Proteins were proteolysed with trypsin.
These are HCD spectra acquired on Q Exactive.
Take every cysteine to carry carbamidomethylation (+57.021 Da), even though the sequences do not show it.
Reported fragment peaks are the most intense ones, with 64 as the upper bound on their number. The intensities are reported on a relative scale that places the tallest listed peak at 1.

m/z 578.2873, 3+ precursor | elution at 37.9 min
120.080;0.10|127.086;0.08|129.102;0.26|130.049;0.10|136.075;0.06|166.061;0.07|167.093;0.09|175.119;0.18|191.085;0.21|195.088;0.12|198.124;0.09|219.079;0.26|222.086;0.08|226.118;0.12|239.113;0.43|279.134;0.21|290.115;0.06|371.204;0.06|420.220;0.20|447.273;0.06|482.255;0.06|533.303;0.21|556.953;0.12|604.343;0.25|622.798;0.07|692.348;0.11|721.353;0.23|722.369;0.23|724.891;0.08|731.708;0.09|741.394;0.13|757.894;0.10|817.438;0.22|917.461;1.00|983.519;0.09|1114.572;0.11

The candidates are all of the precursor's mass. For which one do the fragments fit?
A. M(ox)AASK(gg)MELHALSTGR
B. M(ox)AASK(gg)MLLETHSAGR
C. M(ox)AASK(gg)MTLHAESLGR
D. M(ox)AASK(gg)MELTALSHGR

Selected: A, M(ox)AASK(gg)MELHALSTGR. Matched b and y ion counts: 12 for A, 7 for B, 7 for C and 9 for D.

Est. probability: 99%
Fragment matches: 175.119 is y1; 420.220 is y4; 533.303 is y5; 604.343 is y6; 741.394 is y7; 371.204 is y7²⁺; 983.519 is y9; 1114.572 is y10; 722.369 is y12²⁺; 757.894 is y13²⁺; 219.079 is b2; 290.115 is b3; 226.118 is b3-CH4SO; 191.085 is a2; 556.953 is p-CH4SO³⁺